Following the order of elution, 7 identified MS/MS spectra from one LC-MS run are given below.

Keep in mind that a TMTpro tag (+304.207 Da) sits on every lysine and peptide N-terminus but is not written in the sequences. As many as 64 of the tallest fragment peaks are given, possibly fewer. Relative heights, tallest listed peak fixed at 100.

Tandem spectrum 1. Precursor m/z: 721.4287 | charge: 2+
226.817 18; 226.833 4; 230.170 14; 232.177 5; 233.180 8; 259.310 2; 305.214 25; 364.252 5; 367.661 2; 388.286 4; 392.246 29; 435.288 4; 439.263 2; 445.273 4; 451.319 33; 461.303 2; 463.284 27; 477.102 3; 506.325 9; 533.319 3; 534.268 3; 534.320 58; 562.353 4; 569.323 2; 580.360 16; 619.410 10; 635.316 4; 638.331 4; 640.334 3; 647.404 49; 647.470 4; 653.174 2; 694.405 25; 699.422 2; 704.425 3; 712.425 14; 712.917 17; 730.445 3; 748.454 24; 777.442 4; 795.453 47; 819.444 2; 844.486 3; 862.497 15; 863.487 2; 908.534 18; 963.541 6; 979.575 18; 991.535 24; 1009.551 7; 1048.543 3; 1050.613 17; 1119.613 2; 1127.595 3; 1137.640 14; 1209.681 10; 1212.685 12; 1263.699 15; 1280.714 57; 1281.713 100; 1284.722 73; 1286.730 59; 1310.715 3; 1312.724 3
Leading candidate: SAAITNEK, confident
Monoisotopic mass: 1440.8433 Da
Matched intensity: 52%
Bonds covered: 7 of 7
Fragment matches: {"534.320": "b3", "647.404": "b4", "795.453": "y4", "451.319": "y1", "392.246": "b1", "463.284": "b2", "694.405": "y3", "305.214": "intact tag", "991.535": "b7", "748.454": "b5", "908.534": "y5", "979.575": "y6", "1050.613": "y7", "712.917": "parent-NH3++", "580.360": "y2", "862.497": "b6", "712.425": "parent-H2O++", "619.410": "a4", "506.325": "a3", "963.541": "a7", "364.252": "a1", "435.288": "a2", "445.273": "b2-H2O", "562.353": "y2-H2O", "777.442": "y4-H2O", "844.486": "b6-H2O", "730.445": "b5-H2O"}

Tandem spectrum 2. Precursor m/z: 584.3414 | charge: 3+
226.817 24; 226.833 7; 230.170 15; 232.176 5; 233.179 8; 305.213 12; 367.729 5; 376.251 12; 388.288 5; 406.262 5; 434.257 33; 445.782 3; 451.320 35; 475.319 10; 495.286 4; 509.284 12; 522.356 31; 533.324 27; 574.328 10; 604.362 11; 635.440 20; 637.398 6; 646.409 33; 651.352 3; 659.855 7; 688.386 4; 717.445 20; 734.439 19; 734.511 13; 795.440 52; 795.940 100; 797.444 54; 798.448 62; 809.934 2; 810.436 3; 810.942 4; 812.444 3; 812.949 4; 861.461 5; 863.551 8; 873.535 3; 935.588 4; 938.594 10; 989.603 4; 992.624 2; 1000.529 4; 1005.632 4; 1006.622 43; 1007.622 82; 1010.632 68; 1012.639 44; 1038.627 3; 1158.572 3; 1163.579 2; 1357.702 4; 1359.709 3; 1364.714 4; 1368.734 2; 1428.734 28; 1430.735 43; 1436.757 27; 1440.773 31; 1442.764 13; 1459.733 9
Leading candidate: AVEQERPWK, fairly confident
Monoisotopic mass: 1750.0023 Da
Matched intensity: 11%
Bonds covered: 7 of 8
Fragment matches: {"451.320": "y1", "509.284": "b6++", "305.213": "intact tag", "376.251": "b1", "604.362": "b3", "475.319": "b2", "574.328": "y6++", "637.398": "y2", "861.461": "b5", "367.729": "y3++", "688.386": "y8++", "1000.529": "b6-NH3", "445.782": "y4++"}

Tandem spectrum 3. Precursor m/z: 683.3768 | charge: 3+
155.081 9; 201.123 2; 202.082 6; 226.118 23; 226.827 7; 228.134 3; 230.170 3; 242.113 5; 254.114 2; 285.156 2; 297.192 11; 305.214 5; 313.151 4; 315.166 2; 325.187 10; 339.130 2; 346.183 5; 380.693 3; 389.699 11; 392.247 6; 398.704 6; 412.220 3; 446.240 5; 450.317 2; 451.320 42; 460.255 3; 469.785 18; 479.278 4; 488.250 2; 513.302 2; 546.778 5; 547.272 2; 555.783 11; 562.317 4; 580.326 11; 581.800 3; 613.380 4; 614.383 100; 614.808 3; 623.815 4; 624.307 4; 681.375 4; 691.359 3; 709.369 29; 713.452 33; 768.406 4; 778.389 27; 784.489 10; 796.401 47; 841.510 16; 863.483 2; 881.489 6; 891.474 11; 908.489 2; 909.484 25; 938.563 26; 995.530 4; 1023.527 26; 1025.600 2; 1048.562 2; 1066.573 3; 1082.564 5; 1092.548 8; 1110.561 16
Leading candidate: SSTESLNSPGAVYK, confident
Monoisotopic mass: 2047.1083 Da
Matched intensity: 84%
Bonds covered: 13 of 13
Fragment matches: {"614.383": "y2", "796.401": "b5", "451.320": "y1", "713.452": "y3", "709.369": "b4", "778.389": "b5-H2O", "938.563": "y6", "1023.527": "b7", "909.484": "b6", "226.118": "internal-PGA", "469.785": "y6++", "841.510": "y5", "1110.561": "b8", "891.474": "b6-H2O", "580.326": "b3", "325.187": "internal-PGAV", "784.489": "y4", "155.081": "internal-PG", "1092.548": "b8-H2O", "202.082": "internal-NS", "881.489": "a6", "392.247": "b1", "242.113": "internal-SPG", "1082.564": "a8", "305.214": "intact tag", "479.278": "b2", "681.375": "a4", "562.317": "b3-H2O", "768.406": "a5", "313.151": "internal-SPGA", "995.530": "a7", "228.134": "internal-LN", "412.220": "internal-LNSP", "691.359": "b4-H2O", "315.166": "internal-SLN", "488.250": "internal-PGAVY", "1025.600": "y7", "201.123": "internal-SL", "513.302": "y7++"}

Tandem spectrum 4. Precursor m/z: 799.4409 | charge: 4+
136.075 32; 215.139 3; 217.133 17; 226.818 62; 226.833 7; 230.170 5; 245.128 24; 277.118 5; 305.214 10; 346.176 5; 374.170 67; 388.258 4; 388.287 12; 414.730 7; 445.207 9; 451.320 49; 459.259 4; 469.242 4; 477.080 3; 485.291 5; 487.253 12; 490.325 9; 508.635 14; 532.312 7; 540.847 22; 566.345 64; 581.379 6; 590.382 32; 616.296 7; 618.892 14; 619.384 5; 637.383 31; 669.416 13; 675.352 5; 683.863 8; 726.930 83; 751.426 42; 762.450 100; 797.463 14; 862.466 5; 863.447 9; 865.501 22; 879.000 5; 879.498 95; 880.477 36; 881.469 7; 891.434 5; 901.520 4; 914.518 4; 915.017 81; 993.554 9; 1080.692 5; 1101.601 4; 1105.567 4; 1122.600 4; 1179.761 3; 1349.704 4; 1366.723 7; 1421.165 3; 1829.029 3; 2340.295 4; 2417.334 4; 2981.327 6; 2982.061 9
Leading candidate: KELTVGTDAAYAPFEIENADK, confident
Monoisotopic mass: 3193.7328 Da
Matched intensity: 80%
Bonds covered: 16 of 20
Fragment matches: {"762.450": "b9++", "879.498": "b11++", "726.930": "b8++", "915.017": "b12++", "374.170": "internal-PFE", "566.345": "y2", "451.320": "y1", "751.426": "y4", "880.477": "y5", "590.382": "b5++", "136.075": "imm. Y", "637.383": "y3", "245.128": "internal-PF", "540.847": "b4++", "217.133": "internal-PF-CO", "618.892": "b6++", "669.416": "b7++", "487.253": "internal-PFEI", "305.214": "intact tag", "993.554": "y6", "863.447": "y5-NH3", "445.207": "internal-APFE", "490.325": "b3++", "683.863": "y9++", "1366.723": "y9", "616.296": "internal-PFEIE", "581.379": "b5-H2O++", "675.352": "y9-NH3++", "277.118": "internal-FE", "1080.692": "b4", "862.466": "y5-H2O", "1122.600": "y7", "1105.567": "y7-NH3", "1101.601": "b15++", "1829.029": "b12", "1179.761": "b5", "215.139": "internal-LT"}

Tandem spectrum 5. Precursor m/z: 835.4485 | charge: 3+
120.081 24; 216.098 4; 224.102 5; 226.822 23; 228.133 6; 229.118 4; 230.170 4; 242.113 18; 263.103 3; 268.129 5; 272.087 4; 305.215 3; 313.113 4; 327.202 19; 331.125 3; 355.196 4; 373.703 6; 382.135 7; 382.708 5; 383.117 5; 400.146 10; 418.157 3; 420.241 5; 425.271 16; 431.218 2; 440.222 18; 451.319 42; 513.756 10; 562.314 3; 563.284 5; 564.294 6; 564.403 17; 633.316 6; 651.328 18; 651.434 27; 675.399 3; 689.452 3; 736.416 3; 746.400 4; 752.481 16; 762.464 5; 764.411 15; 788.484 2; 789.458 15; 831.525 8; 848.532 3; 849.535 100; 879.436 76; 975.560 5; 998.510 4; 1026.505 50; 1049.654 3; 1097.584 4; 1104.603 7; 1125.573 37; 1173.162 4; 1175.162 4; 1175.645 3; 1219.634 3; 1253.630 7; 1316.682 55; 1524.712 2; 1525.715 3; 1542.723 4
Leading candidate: DGSSIDFVQSDSLPTSLK, confident
Monoisotopic mass: 2503.3303 Da
Matched intensity: 67%
Bonds covered: 15 of 17
Fragment matches: {"849.535": "y5", "879.436": "b6", "1026.505": "b7", "451.319": "y1", "1125.573": "b8", "651.434": "y3", "120.081": "imm. F", "651.328": "b4", "564.403": "y2", "752.481": "y4", "425.271": "y5++", "764.411": "b5", "831.525": "y5-H2O", "1253.630": "b9", "564.294": "b3", "228.133": "internal-VQ", "633.316": "b4-H2O", "420.241": "b1", "746.400": "b5-H2O", "1542.723": "b12", "216.098": "internal-QS", "998.510": "a7", "229.118": "internal-ID", "313.113": "internal-QSD-H2O", "1097.584": "a8", "305.215": "intact tag", "331.125": "internal-QSD", "1525.715": "b12-H2O iso1", "418.157": "internal-QSDS", "736.416": "a5", "263.103": "internal-DF", "1049.654": "y7", "1524.712": "b12-H2O"}

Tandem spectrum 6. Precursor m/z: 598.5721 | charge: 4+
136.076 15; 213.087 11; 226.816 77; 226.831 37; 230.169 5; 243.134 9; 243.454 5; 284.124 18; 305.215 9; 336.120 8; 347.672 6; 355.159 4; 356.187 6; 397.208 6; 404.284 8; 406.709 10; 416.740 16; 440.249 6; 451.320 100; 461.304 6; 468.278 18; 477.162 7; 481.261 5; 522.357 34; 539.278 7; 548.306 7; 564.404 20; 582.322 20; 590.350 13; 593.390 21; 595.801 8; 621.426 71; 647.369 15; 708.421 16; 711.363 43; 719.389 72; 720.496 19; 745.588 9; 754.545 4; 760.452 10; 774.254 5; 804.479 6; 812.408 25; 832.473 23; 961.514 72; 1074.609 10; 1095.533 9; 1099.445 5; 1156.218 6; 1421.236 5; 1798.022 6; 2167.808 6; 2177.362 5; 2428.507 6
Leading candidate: YNETPDALAALGYDAAK, confident
Monoisotopic mass: 2390.2615 Da
Matched intensity: 37%
Bonds covered: 9 of 16
Fragment matches: {"451.320": "y1", "711.363": "b3", "522.357": "y2", "812.408": "b4", "593.390": "y3", "582.322": "b2", "468.278": "b1", "284.124": "internal-PDA", "708.421": "y4", "136.076": "imm. Y", "1095.533": "b7", "305.215": "intact tag", "336.120": "internal-GYD", "548.306": "y8-NH3++", "539.278": "internal-PDALAA", "397.208": "internal-PDAL"}

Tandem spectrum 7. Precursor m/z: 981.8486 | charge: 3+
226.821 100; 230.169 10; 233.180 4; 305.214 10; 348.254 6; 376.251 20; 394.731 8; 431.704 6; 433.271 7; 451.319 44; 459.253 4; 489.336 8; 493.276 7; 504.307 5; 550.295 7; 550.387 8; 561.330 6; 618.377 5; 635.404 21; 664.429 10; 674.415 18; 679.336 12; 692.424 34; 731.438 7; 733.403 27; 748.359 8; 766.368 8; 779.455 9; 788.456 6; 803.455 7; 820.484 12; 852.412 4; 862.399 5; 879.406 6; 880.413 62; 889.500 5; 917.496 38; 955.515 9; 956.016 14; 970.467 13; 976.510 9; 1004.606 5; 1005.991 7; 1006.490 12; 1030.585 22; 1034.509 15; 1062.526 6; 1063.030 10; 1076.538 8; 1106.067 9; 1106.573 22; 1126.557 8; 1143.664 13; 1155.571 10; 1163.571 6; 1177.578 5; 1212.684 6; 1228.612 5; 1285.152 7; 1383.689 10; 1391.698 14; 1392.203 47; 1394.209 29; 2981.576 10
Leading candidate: AIEDWDQYRESLEALQGPSK, confident
Monoisotopic mass: 2942.5271 Da
Matched intensity: 39%
Bonds covered: 11 of 19
Fragment matches: {"451.319": "y1", "692.424": "y4", "733.403": "b4", "1106.573": "y16++ iso1", "635.404": "y3", "376.251": "b1", "674.415": "y4-H2O", "1034.509": "b6", "956.016": "y14++ iso1", "970.467": "b13++", "820.484": "y5", "1006.490": "b14++ iso1", "1063.030": "b15++ iso1", "305.214": "intact tag", "1106.067": "y16++", "955.515": "y14++", "489.336": "b2", "1126.557": "b16++", "1005.991": "b14++", "803.455": "y5-NH3", "1062.526": "b15++", "348.254": "a1", "1163.571": "y17++", "1004.606": "y7", "618.377": "b3"}

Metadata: The material is from Bdellovibrio bacteriovorus HD100. Sample details: strain: HD100 and K-12 MG1655; material: cell pellet; genotype: wild type; medium: Ca/HEPES buffer. The protease here was trypsin. Instrument | Orbitrap Fusion Lumos.